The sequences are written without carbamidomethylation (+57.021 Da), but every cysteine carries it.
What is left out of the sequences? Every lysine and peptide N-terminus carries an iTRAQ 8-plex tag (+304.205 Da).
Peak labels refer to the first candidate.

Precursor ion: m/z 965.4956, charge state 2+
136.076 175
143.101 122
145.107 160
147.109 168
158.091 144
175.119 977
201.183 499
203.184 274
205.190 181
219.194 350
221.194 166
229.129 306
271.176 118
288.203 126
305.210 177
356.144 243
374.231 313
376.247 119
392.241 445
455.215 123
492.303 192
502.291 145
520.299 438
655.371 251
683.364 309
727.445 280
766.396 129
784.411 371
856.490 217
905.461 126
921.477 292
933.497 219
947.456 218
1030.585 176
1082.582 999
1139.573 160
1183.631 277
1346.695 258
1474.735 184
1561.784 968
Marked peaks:
imm Y	136.08
y1-NH3	158.09
y1	175.12
y2-NH3	271.18
y2	288.20
cleaved tag	305.21
internal PEE	356.14
b1	392.24
internal PEEV	455.22
a2	492.30
b2-H2O	502.29
b2	520.30
a3	655.37
b3	683.36
y7-CH4SO	727.45
b4-H2O	766.40
b4	784.41
y8-CH4SO	856.49
p-CH4SO^2	933.50
y10-CH4SO	1082.58
b7	1139.57
y11-CH4SO	1183.63
y12-CH4SO	1346.70
Hits:
1. SQYTPEEVSGM[Oxidation]ILR (confidence 0.99)
Theoretical neutral mass: 1928.9820 Da
Error: -2.8 ppm
Bond coverage: 7 of 13
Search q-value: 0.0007
Species: Phaeodactylum tricornutum
Measured neutral mass: 1928.977 Da
Order not shown by the fragments: P5-E7, V8-I12

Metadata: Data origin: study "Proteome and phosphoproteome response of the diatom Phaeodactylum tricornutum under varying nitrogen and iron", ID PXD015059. The sample derives from Phaeodactylum tricornutum. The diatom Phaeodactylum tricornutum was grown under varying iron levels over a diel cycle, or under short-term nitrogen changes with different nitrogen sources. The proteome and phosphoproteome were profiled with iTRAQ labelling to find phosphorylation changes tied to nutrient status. Conditions of this sample: material: cells. The peptides come from proteins digested with trypsin. Instrument used: LTQ Orbitrap Velos.